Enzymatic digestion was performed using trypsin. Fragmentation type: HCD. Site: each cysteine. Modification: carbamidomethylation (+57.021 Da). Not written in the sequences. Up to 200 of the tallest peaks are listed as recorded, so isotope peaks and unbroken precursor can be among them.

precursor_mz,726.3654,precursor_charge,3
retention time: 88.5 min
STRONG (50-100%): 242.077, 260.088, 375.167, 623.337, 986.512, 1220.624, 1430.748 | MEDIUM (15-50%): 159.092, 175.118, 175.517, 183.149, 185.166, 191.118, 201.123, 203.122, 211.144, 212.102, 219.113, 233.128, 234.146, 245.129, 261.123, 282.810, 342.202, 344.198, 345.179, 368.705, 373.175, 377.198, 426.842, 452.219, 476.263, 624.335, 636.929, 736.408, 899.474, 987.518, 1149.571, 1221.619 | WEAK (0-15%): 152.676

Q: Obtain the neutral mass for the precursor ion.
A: The expression (m/z − 1.00728) × 3 evaluates to 2176.074 Da.

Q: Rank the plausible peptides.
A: {"GSDIPYNPLAYSYLFVAMR": 0.99}

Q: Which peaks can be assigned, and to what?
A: y_1 at 175.118 | int(IP-CO) at 183.149 | int(IP) at 211.144 | int(NP) at 212.102 | int(PY-CO) at 233.128 | b_3-H2O at 242.077 | b_3 at 260.088 | int(PY) at 261.123 | y_6²⁺ at 368.705 | b_4 at 373.175 | int(PYN) at 375.167 | y_3 at 377.198 | b_5-H2O at 452.219 | y_4 at 476.263 | y_5 at 623.337 | y_5 isotope at 624.335 | y_6 at 736.408 | y_7 at 899.474 | y_8 at 986.512 | y_8 isotope at 987.518 | y_9 at 1149.571 | y_10 at 1220.624 | y_10 isotope at 1221.619 | y_12 at 1430.748

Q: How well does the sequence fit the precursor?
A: Against the calculated m/z of 726.3627, the error is +3.7 ppm.

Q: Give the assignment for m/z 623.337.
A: That peak, m/z 623.337, is y_5: the last 5 residues (FVAMR), charge 1+.